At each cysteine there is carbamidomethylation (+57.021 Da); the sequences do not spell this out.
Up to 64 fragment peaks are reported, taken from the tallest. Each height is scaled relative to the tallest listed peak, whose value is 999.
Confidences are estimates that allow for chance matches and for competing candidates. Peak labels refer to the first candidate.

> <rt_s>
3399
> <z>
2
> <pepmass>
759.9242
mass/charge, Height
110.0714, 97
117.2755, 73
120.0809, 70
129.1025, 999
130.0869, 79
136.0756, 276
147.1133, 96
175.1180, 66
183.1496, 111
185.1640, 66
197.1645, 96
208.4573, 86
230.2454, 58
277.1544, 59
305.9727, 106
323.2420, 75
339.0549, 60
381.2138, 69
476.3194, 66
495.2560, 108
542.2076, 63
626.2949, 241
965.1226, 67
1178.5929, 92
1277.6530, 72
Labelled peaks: 129.1025 (y1-H2O) | 130.0869 (y1-NH3) | 136.0756 (Y immonium) | 147.1133 (y1) | 323.2420 (b3-H2O) | 381.2138 (y3) | 495.2560 (y4) | 626.2949 (y5) | 1178.5929 (y9) | 1277.6530 (y10)
Call: KLVYLYLMNYAK
How sure: 99%
Not ruled out: none close
Formula: C74H115N15O17S; Calculated monoisotopic mass: 1517.8316 Da; Mass error: +1.5 ppm; Explained intensity: 65%; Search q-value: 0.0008

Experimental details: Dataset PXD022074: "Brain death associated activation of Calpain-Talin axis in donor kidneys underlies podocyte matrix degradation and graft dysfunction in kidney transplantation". The sample analysed here came from Homo sapiens. Recorded for this sample: run type: fraction series; material: kidney cortex biopsy, pooled; fraction: gel slice 08. Digested with trypsin. Mass spectrometer used: Q Exactive HF.